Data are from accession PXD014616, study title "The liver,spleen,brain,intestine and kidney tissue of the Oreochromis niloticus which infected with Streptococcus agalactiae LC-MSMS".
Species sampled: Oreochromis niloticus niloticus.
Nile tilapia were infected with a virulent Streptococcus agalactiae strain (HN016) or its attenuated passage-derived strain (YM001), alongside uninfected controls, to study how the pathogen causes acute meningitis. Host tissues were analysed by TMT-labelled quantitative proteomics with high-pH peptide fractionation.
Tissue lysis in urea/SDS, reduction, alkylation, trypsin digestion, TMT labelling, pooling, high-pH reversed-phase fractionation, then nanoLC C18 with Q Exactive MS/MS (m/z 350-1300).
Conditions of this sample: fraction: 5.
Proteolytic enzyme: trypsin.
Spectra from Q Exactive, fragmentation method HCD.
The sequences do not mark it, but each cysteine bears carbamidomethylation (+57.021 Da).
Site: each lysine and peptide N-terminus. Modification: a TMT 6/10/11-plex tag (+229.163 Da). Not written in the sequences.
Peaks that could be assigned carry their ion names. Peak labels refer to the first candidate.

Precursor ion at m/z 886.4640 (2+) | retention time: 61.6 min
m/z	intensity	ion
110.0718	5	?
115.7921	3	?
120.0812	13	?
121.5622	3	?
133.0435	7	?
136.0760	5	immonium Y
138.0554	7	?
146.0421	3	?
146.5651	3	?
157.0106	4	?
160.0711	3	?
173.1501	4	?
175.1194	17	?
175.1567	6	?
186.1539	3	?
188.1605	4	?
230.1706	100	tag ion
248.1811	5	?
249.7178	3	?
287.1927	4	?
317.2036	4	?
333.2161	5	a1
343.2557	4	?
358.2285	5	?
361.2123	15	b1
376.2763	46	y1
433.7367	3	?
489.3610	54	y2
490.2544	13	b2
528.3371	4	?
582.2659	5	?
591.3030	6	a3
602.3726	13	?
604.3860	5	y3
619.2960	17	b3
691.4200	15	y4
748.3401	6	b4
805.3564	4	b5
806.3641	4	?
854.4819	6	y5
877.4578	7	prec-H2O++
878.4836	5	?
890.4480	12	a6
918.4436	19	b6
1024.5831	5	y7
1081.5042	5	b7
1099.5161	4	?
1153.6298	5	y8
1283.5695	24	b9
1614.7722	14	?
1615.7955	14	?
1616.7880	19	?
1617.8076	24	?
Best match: MEEEGLYSDLK - 99%
Formula: C72[13C]8H128N14[15N]2O26S | Backbone bonds with an ion: 10 of 10 | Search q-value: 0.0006 | Protein: T-cell surface glycoprotein CD3 zeta chain (cd247, I3JR30) | Position in protein: 61-71 | Species: Oreochromis niloticus | Measured neutral mass: 1770.913 Da | Order not shown by the fragments: none